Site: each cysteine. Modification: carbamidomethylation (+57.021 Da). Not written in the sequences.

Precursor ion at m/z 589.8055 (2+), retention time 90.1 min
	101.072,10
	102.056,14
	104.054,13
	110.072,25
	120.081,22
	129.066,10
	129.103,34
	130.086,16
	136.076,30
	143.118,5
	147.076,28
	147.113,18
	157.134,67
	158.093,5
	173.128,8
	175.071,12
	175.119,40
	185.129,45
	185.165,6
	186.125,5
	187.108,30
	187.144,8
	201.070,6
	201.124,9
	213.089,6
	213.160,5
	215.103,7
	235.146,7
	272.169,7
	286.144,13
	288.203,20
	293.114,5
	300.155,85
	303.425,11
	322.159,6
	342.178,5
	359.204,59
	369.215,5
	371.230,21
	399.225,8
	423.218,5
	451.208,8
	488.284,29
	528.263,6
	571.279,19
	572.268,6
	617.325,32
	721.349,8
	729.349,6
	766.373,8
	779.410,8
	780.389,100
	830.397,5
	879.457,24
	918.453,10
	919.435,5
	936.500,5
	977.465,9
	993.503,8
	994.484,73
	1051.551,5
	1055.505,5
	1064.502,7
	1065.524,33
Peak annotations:
102.056 immonium E
136.076 immonium Y
157.134 a2
158.093 y1-NH3
175.119 y1
185.129 b2
187.108 DV-CO internal
215.103 DV internal
288.203 y2
293.114 YQ[Deamidated] internal
300.155 b3
371.230 a4
399.225 b4
488.284 y4
617.325 y5
780.389 y6
879.457 y7
977.465 y8-NH3
994.484 y8
1065.524 y9
Best match: LADVYQ[Deamidated]AELR (confidence 0.99)
PTMs: deamidation on Q6 | Chemical formula: C52H83N13O18 | Mass error: -1.2 ppm | Intensity explained: 58% | Bond coverage: 8 of 9 | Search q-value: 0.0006 | Taxon: Homo sapiens | Precursor neutral mass: 1177.596 Da | Stretches of unproven order: A7-E8

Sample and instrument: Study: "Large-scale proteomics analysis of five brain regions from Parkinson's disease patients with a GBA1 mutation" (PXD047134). The sample is from Homo sapiens. Recorded for this sample: material: brain tissue; clinical group: idiopathic Parkinson's disease. Protease for the digest: trypsin. Instrument used: Q Exactive HF. Fragmentation used: HCD.